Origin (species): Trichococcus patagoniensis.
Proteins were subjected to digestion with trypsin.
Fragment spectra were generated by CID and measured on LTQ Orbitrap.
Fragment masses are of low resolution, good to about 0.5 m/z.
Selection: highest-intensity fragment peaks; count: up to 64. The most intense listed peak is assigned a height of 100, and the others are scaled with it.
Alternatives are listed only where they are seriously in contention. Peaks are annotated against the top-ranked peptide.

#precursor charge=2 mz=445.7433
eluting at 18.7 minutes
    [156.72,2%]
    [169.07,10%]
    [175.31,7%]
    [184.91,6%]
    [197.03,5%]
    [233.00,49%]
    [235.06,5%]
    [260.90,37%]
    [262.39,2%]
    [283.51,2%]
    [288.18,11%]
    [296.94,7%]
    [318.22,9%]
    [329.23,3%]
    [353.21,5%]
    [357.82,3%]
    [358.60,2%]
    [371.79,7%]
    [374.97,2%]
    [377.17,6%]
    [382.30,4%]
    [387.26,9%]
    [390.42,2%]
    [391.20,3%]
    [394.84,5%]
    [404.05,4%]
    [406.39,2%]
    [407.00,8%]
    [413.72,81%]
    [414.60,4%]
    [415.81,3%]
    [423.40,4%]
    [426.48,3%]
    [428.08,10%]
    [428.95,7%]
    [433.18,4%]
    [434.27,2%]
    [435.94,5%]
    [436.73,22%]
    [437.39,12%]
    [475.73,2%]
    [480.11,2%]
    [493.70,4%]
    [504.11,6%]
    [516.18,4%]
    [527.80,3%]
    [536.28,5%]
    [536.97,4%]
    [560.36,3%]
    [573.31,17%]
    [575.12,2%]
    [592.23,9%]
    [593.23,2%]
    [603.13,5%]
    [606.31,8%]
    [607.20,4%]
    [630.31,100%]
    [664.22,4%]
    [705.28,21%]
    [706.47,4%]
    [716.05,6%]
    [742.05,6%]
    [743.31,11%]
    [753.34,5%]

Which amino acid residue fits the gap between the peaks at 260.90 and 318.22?
The gap equals 57.32 and corresponds to glycine (G), which has a residue mass of 57.02.

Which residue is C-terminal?
R, that is, arginine.

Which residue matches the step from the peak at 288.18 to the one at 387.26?
Taking the difference yields 99.08, in agreement with valine (V), residue mass 99.07.

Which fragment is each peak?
[(288.18, "y2 +IR"), (387.26, "y3 +V"), (573.31, "y5 +GE"), (630.31, "y6 +G"), (743.31, "y7 +L"), (260.90, "b2 +M(ox)L"), (318.22, "b3 +G"), (504.11, "b5 +GE"), (603.13, "b6 +V"), (233.00, "a2"), (436.73, "precursor-18^2")]

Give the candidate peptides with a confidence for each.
{"M(ox)LGGEVIR": "99%"}